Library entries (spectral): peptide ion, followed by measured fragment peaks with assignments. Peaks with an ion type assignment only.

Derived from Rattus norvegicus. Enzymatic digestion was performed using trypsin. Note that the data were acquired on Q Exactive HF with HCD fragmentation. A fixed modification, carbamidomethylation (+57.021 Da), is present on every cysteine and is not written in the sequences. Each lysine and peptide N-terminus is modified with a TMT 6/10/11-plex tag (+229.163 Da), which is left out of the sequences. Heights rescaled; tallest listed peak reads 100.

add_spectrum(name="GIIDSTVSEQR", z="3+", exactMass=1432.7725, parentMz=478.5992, peaks={101.071: (7.7, "imm. Q"), 102.056: (7.8, "imm. E"), 112.088: (2.8, "imm. R-NH3"), 158.093: (5.3, "y1-NH3"), 171.077: (4.0, "internal ST-H2O"), 173.129: (6.6, "internal TV-CO"), 175.119: (30.1, "y1"), 189.088: (4.6, "internal ST"), 201.124: (3.6, "internal TV"), 217.081: (2.8, "internal SE"), 229.119: (3.3, "internal ID"), 230.170: (25.3, "whole tag"), 240.099: (3.1, "internal EQ-H2O"), 258.109: (3.0, "internal EQ"), 286.151: (8.3, "y2-NH3"), 287.192: (5.0, "b1"), 303.178: (30.3, "y2"), 372.282: (8.6, "a2"), 400.276: (45.8, "b2"), 432.220: (11.6, "y3"), 472.922: (2.5, "p-NH3+++"), 485.368: (3.3, "a3"), 502.227: (4.9, "y4-NH3"), 513.360: (31.2, "b3"), 519.253: (100.0, "y4"), 618.316: (32.5, "y5"), 628.389: (43.2, "b4"), 697.410: (21.1, "b5-H2O"), 715.419: (15.1, "b5"), 719.366: (9.4, "y6"), 798.458: (24.7, "b6-H2O"), 806.402: (4.2, "y7"), 816.466: (15.3, "b6")})
ID confidence: 99%